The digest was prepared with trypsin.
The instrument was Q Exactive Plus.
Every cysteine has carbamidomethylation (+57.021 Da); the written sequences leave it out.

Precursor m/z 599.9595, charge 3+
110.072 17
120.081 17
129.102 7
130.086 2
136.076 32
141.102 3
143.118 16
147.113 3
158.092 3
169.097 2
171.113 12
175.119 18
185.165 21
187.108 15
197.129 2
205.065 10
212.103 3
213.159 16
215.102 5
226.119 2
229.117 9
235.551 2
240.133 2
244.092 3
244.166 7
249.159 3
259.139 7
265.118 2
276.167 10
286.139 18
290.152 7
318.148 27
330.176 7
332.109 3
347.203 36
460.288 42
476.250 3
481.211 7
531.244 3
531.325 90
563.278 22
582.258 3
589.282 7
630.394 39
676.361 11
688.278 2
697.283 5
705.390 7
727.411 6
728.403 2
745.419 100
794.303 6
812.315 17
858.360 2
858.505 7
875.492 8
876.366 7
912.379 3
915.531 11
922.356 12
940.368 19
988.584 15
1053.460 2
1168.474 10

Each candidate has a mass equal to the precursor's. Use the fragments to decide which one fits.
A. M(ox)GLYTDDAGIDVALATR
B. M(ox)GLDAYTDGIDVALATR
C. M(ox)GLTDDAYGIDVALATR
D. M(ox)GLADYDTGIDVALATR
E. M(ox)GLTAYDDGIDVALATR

A, i.e. M(ox)GLYTDDAGIDVALATR.

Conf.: secure
Annotated peaks: immonium Y = 136.08; GL-CO internal = 143.12; y1-NH3 = 158.09; GL internal = 171.11; y1 = 175.12; DV-CO internal = 187.11; b2 = 205.07; DV internal = 215.10; ID internal = 229.12; DAG internal = 244.09; y2-NH3 = 259.14; YT internal = 265.12; y2 = 276.17; GID internal = 286.14; a3 = 290.15; b3 = 318.15; y3-NH3 = 330.18; TDD internal = 332.11; y3 = 347.20; y4 = 460.29; b4 = 481.21; y5 = 531.33; b5 = 582.26; y6 = 630.39; b6 = 697.28; y7-H2O = 727.41; y7 = 745.42; b7-H2O = 794.30; b7 = 812.32; y8 = 858.51; a9 = 912.38; y9 = 915.53; b9-H2O = 922.36; b9 = 940.37; b10 = 1053.46; b11 = 1168.47